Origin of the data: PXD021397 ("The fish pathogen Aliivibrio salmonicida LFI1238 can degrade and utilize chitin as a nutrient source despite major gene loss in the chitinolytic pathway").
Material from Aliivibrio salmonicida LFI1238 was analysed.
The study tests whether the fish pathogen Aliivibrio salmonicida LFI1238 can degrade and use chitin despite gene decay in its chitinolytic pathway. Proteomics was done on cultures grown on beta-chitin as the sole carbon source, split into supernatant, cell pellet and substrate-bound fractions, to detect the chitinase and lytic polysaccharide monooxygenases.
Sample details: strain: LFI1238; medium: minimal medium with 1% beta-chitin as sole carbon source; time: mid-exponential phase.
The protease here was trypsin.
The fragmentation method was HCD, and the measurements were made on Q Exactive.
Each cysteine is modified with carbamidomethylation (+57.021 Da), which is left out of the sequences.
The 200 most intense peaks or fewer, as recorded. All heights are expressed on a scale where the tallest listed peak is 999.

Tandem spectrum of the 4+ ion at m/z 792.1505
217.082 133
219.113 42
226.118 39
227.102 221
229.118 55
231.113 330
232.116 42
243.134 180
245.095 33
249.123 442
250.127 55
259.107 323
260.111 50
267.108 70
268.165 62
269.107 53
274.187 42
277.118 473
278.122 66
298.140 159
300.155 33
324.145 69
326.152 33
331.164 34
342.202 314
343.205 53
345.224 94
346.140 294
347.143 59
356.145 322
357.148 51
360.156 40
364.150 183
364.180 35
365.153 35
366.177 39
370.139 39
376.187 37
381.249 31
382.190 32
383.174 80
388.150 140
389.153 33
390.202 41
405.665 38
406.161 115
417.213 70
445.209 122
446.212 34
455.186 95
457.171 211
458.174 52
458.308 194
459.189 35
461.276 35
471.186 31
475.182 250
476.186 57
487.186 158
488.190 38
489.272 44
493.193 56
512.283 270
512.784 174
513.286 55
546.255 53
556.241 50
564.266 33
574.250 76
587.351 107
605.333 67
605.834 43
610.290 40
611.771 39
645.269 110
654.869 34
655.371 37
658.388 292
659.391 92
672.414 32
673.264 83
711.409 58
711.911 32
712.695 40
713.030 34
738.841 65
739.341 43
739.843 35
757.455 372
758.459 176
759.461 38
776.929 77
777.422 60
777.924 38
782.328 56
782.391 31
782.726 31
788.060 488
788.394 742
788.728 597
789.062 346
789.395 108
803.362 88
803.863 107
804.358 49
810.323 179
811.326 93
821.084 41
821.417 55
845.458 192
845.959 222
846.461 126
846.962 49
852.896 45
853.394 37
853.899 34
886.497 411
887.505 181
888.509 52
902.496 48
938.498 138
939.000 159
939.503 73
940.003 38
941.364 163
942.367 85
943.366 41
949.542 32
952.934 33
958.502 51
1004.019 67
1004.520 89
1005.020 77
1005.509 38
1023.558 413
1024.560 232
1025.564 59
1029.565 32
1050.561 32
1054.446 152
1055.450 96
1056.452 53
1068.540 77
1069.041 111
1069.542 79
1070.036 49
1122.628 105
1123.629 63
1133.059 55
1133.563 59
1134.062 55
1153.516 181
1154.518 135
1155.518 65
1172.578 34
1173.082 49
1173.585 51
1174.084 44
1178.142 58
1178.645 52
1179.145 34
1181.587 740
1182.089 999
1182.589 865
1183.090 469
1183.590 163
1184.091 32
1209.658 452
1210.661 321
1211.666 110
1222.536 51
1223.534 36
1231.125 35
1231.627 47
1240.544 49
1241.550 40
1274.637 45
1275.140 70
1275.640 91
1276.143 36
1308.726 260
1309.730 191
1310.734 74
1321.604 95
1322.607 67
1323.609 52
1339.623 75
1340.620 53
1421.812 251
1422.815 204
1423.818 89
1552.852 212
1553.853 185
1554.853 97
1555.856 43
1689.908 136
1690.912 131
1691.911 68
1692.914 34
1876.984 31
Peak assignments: 217.082: int(ES); 227.102: int(PE); 229.118: int(EV); 243.134: int(IE); 249.123: int(EF-CO); 250.127: int(EF-CO) isotope; 259.107: int(EF-H2O); 260.111: int(EF-H2O) isotope; 267.108: int(HE); 269.107: int(HM); 274.187: y2; 277.118: int(EF); 278.122: int(EF) isotope; 300.155: int(EVA); 324.145: int(WH); 342.202: b3; 343.205: b3 isotope; 345.224: y3; 346.140: int(FES-H2O); 347.143: int(FES-H2O) isotope; 356.145: int(PEE); 357.148: int(PEE) isotope; 364.150: int(FES); 365.153: int(FES) isotope; 366.177: int(VHE); 382.190: int(HML); 388.150: int(EFE-H2O); 389.153: int(EFE-H2O) isotope; 390.202: int(IEF); 406.161: int(EFE); 455.186: int(MWH); 458.308: y4; 461.276: a4; 487.186: int(PEEM); 488.190: int(PEEM) isotope; 489.272: b4; 493.193: int(EFES); 512.283: y9 2+; 512.784: y9 2+ isotope; 513.286: y9 2+ 2nd isotope; 587.351: y5; 605.333: y11 2+; 605.834: y11 2+ isotope; 654.869: y12 2+; 655.371: y12 2+ isotope; 658.388: y6; 659.391: y6 isotope; 673.264: int(PEEMW); 711.409: y13 2+; 711.911: y13 2+ isotope; 712.695: y18 3+; 713.030: y18 3+ isotope; 757.455: y7; 758.459: y7 isotope; 759.461: y7 2nd isotope; 776.929: y14 2+; 788.060: y20 3+; 788.394: y20 3+ isotope; 788.728: y20 3+ 2nd isotope; 789.062: y20 3+ 3rd isotope; 810.323: int(PEEMWH); 811.326: int(PEEMWH) isotope; 821.084: y21 3+; 821.417: y21 3+ isotope; 845.458: y15 2+; 845.959: y15 2+ isotope; 846.461: y15 2+ 2nd isotope; 846.962: y15 2+ 3rd isotope; 886.497: y8; 887.505: y8 isotope; 888.509: y8 2nd isotope; 938.498: y16 2+; 939.000: y16 2+ isotope; 939.503: y16 2+ 2nd isotope; 940.003: y16 2+ 3rd isotope; 1004.019: y17 2+; 1004.520: y17 2+ isotope; 1005.020: y17 2+ 2nd isotope; 1023.558: y9; 1024.560: y9 isotope; 1025.564: y9 2nd isotope; 1068.540: y18 2+; 1069.041: y18 2+ isotope; 1069.542: y18 2+ 2nd isotope; 1070.036: y18 2+ 3rd isotope; 1122.628: y10; 1123.629: y10 isotope; 1133.059: y19 2+; 1133.563: y19 2+ isotope; 1134.062: y19 2+ 2nd isotope; 1172.578: y20-H2O 2+; 1173.082: y20-H2O 2+ isotope; 1173.585: y20-H2O 2+ 2nd isotope; 1174.084: y20-H2O 2+ 3rd isotope; 1181.587: y20 2+; 1182.089: y20 2+ isotope; 1182.589: y20 2+ 2nd isotope; 1183.090: y20 2+ 3rd isotope; 1209.658: y11; 1210.661: y11 isotope; 1211.666: y11 2nd isotope; 1231.125: y21 2+; 1231.627: y21 2+ isotope; 1274.637: y22 2+; 1275.140: y22 2+ isotope; 1275.640: y22 2+ 2nd isotope; 1276.143: y22 2+ 3rd isotope; 1308.726: y12; 1309.730: y12 isotope; 1310.734: y12 2nd isotope; 1421.812: y13; 1422.815: y13 isotope; 1423.818: y13 2nd isotope; 1552.852: y14; 1553.853: y14 isotope; 1554.853: y14 2nd isotope; 1555.856: y14 3rd isotope; 1689.908: y15; 1690.912: y15 isotope; 1691.911: y15 2nd isotope; 1692.914: y15 3rd isotope
Suggested sequence: VIEFESVPEEMWHMLVSVHEVAEIAVR
Certainty: 99%
Mods: none
Chemical formula: C143H221N35O42S2
Theoretical neutral mass: 3164.5675 Da
Precursor mass error: +1.7 ppm
Intensity explained: 78%
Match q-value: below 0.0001
Observed mass: 3164.573 Da